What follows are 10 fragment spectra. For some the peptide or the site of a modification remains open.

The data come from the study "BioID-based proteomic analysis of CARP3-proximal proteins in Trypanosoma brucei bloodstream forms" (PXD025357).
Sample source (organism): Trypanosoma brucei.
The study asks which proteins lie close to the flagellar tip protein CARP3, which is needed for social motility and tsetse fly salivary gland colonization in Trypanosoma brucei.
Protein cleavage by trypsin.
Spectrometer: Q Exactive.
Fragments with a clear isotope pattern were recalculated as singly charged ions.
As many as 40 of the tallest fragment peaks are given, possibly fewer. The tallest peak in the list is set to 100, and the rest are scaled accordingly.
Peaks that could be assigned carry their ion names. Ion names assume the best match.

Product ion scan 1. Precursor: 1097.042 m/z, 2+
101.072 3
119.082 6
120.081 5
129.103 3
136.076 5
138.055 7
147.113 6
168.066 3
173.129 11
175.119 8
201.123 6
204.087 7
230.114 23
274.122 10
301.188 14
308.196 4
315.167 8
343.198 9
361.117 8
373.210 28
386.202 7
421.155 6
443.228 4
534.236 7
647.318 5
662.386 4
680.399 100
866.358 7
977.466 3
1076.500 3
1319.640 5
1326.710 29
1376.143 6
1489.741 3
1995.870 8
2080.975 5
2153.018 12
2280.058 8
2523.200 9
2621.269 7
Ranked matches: none found
Precursor neutral mass: 2192.069 Da

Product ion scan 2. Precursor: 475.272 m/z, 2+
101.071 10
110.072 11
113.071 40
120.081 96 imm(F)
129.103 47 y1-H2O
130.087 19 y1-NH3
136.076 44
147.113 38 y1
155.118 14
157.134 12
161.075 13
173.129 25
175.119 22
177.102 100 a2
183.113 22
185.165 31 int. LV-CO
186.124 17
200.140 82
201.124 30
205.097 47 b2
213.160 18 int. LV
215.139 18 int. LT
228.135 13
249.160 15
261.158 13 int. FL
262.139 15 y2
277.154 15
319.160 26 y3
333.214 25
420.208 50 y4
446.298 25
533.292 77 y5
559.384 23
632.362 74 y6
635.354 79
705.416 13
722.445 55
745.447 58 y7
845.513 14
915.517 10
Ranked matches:
  GFLVLTGDK (prob. 0.99)
Share of listed intensity explained: 54% | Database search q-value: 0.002 | Protein's organism: Trypanosoma brucei | Precursor neutral mass: 948.529 Da | Stretches of unproven order: G1-F2

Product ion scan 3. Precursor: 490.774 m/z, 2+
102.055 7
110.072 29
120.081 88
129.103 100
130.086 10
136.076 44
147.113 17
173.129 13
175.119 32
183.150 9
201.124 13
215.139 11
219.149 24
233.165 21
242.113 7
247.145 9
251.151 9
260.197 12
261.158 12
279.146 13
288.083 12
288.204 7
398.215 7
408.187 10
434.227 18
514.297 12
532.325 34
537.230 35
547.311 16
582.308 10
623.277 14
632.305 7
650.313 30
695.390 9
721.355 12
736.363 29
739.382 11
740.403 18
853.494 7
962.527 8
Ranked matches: not identified
Precursor neutral mass: 979.533 Da

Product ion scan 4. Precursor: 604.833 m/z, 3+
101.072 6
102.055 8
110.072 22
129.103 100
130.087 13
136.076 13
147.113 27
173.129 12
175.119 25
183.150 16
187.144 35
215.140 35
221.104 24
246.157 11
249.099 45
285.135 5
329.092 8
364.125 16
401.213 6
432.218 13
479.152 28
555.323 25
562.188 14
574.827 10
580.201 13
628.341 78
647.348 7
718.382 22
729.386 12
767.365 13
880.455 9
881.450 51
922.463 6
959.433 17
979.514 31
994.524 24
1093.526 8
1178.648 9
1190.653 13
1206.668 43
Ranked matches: unidentified
Precursor neutral mass: 1811.477 Da

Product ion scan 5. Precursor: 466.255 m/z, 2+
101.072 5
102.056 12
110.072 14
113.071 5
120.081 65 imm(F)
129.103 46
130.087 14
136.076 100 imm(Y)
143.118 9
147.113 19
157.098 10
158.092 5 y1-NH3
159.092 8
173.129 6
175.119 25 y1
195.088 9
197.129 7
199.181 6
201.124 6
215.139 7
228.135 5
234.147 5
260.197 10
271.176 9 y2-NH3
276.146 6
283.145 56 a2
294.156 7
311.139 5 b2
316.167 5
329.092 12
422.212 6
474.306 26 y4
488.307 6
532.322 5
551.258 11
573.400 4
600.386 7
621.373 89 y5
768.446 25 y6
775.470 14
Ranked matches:
  YFFSVLR (prob. 0.80)
  another sequence or form (prob. 0.20)
Precursor neutral mass: 930.495 Da

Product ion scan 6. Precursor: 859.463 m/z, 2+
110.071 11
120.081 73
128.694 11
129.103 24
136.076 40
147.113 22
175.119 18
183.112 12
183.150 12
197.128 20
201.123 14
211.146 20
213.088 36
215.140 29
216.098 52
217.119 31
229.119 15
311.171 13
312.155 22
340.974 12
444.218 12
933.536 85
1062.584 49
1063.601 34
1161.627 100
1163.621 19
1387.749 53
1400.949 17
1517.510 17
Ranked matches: unidentified
Precursor neutral mass: 1716.911 Da

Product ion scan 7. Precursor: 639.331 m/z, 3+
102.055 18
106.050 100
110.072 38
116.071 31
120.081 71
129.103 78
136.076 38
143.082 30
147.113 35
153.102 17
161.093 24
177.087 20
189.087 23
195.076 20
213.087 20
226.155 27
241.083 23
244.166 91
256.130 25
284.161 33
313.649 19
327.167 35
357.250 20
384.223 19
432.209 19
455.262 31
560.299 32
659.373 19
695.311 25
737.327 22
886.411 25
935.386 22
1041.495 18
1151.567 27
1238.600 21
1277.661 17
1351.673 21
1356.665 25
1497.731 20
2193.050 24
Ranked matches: no reliable match
Precursor neutral mass: 1914.971 Da

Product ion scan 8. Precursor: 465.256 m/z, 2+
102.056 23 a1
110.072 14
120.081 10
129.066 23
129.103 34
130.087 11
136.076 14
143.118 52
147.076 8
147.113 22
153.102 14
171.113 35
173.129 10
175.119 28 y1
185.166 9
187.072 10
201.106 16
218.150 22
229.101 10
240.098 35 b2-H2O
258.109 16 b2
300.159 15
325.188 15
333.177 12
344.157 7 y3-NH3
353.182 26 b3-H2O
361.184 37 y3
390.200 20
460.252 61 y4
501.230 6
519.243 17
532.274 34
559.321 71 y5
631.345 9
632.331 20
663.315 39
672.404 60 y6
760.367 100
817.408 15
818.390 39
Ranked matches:
  EQIVVGER (prob. 0.95)
Share of listed intensity explained: 36% | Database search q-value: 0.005 | Protein's organism: Trypanosoma brucei | Precursor neutral mass: 928.497 Da | Stretches of unproven order: E1-Q2, G6-E7

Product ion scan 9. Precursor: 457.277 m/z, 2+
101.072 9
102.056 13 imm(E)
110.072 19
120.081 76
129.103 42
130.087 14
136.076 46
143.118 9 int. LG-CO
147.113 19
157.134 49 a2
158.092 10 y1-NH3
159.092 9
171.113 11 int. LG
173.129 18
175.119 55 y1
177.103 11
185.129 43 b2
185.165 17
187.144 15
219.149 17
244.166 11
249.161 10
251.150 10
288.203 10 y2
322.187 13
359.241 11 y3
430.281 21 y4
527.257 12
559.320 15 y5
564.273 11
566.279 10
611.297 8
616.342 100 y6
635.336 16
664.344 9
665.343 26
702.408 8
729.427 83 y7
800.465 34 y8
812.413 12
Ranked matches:
  LALGEAAIR (prob. 0.99)
Share of listed intensity explained: 50% | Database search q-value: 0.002 | Protein's organism: Trypanosoma brucei | Precursor neutral mass: 912.539 Da | Stretches of unproven order: none

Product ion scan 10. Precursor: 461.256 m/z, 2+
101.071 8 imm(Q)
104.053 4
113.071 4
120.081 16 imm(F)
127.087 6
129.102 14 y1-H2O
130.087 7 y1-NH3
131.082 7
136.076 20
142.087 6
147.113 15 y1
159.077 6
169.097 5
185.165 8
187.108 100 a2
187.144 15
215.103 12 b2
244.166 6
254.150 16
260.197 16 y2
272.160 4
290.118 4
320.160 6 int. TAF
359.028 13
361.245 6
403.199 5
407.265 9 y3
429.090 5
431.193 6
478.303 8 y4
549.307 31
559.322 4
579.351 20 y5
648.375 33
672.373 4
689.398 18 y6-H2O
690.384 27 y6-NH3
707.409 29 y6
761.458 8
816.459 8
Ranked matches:
  DVQTAFLK (prob. 0.98)
Share of listed intensity explained: 57% | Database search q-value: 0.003 | Protein's organism: Trypanosoma brucei | Precursor neutral mass: 920.497 Da | Stretches of unproven order: D1-V2